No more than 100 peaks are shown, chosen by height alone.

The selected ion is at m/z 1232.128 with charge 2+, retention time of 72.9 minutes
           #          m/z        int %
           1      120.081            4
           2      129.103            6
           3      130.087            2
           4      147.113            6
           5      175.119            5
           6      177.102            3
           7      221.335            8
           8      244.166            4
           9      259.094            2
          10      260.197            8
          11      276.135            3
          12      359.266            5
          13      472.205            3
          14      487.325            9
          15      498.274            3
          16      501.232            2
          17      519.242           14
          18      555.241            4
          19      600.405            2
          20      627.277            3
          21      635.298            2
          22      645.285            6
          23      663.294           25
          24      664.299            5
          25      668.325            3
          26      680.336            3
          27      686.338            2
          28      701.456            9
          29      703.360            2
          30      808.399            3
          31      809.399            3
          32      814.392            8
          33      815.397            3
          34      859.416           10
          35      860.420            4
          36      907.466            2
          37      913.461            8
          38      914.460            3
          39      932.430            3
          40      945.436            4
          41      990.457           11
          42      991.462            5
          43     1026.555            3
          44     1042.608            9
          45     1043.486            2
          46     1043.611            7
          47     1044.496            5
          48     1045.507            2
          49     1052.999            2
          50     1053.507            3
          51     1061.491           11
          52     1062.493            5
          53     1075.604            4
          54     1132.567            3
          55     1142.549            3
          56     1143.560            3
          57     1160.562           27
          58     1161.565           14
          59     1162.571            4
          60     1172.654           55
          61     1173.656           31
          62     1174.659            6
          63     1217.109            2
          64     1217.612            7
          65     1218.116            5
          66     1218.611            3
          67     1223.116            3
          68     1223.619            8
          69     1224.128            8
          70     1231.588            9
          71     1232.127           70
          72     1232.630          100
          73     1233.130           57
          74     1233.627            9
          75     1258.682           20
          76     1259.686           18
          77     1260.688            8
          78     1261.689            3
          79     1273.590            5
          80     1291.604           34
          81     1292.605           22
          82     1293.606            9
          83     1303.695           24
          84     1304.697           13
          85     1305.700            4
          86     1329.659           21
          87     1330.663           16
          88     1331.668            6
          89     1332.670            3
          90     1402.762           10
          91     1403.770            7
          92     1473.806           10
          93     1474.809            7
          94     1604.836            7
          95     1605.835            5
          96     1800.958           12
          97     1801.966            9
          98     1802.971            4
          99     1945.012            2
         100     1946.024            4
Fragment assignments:
129.103	y1-H2O
130.087	y1-NH3
147.113	y1
260.197	y2
359.266	y3
472.205	internal PGTTD
487.325	y4
498.274	internal PVMAV
501.232	b5-H2O
519.242	b5
600.405	y5
635.298	a7
645.285	b7-H2O
663.294	b7
664.299	b7 M+1
701.456	y6
859.416	b9
860.420	b9 M+1
932.430	b19++
990.457	b10
991.462	b10 M+1
1043.486	b11-H2O
1052.999	b21++
1053.507	b21++ M+1
1061.491	b11
1062.493	b11 M+1
1075.604	y10
1132.567	a12
1142.549	b12-H2O
1143.560	b12-H2O M+1
1160.562	b12
1161.565	b12 M+1
1162.571	b12 M+2
1172.654	y11
1173.656	y11 M+1
1174.659	y11 M+2
1223.116	precursor-H2O++
1223.619	precursor-NH3++
1224.128	precursor-NH3++ M+1
1232.127	precursor++
1232.630	precursor++ M+1
1233.130	precursor++ M+2
1233.627	precursor++ M+3
1273.590	b13-H2O
1291.604	b13
1292.605	b13 M+1
1293.606	b13 M+2
1303.695	y12
1304.697	y12 M+1
1305.700	y12 M+2
1402.762	y13
1403.770	y13 M+1
1473.806	y14
1474.809	y14 M+1
1604.836	y15
1605.835	y15 M+1
1800.958	y17
1801.966	y17 M+1
1802.971	y17 M+2
1945.012	y19
1946.024	y19 M+1
Candidate: KSTSDGSPVMAVMPGTTDTIQVLK, probability 99%
PTMs: none; Backbone bonds with an ion: 14 of 23; Taxon: Homo sapiens; Neutral mass: 2462.241 Da; Stretches of unproven order: K1-D5, G6-S7, P8-V9, G15-D18

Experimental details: Species: Homo sapiens. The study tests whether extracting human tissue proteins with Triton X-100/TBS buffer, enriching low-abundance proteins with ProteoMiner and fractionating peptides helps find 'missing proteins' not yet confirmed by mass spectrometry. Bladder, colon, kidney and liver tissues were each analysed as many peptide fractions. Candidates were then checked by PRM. Sample conditions: material: bladder tissue; method: LC-MS/MS, Q Exactive HF. Ion dissociation was performed by HCD.